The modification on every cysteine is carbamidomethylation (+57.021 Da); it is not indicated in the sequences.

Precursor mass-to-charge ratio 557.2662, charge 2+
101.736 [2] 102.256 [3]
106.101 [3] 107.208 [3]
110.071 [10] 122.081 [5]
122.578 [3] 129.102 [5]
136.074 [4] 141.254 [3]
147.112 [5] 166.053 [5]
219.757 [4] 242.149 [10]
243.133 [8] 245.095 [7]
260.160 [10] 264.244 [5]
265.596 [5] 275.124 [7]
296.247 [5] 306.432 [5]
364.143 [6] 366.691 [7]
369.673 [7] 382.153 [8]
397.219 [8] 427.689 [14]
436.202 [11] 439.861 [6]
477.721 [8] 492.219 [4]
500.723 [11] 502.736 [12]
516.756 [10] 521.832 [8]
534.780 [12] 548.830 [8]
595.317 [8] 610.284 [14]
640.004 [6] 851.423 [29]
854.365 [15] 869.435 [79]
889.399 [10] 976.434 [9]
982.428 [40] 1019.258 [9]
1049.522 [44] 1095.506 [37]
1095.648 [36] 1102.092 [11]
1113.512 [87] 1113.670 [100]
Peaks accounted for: y2 +QL at 260.160, y3 +H at 397.219, y5 +TP at 595.317, y6^2 +H at 366.691, y7 +H at 869.435, b2 +M(+15.99)P at 245.095, b3 +H at 382.153, b7 at 854.365, b7^2 at 427.689, b8 +Q at 982.428, y2-18 at 242.149, y2-17 at 243.133, y7-18 at 851.423, b3-18 at 364.143, H immonium at 110.071
Assignment: M(+15.99)PHHTPHQL
Confidence: 99%
Theoretical neutral mass: 1112.5185 Da; Mass error: -0.6 ppm; Backbone bonds with an ion: 6 of 8; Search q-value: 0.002; Taxon: Homo sapiens; Order taken from the database: M1-P2, T5-P6

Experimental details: The sample derives from Homo sapiens. Conditions of this sample: strain: Jurkat; material: cells; health: T-cell acute lymphoblastic leukemia; treatment: lysis with sodium deoxycholate; dose: 0.25% (w/v); extract: HLA class I immunoprecipitation (W6/32); fraction: pooled odd fractions. Measurement was carried out with no protease digestion. Spectrometer: Orbitrap Fusion Lumos.